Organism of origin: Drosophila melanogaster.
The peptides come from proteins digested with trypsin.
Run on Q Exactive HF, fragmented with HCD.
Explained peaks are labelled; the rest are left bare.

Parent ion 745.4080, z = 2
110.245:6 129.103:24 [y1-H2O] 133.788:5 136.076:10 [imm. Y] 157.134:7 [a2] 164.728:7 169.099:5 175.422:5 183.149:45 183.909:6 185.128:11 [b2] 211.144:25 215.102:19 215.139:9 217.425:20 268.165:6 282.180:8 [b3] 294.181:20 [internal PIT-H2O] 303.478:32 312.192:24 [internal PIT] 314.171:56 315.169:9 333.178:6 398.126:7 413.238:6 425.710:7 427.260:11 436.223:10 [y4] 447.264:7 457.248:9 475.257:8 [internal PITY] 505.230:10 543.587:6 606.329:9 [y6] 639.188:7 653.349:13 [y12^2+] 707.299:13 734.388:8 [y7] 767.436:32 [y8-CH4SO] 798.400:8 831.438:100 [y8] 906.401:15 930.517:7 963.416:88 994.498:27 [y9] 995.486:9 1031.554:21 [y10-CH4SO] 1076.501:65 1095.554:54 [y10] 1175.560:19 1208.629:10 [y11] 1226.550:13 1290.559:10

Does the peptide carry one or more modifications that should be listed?
Yes. Mods: oxidation on M12.

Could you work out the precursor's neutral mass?
The m/z less the proton mass (1.00728), all multiplied by 2, is 1488.801 Da.

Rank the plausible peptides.
LAPITYPQGLAM[Oxidation]AK 99%

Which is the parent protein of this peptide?
Ras-related protein Rac1 (Rac1, P40792), residues 134 to 147.

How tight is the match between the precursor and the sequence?
The error is +0.3 ppm, given a calculated m/z of 745.4078.

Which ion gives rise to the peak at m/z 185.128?
The annotation at m/z 185.128 is b2, which stands for the first 2 residues (LA), charge 1+.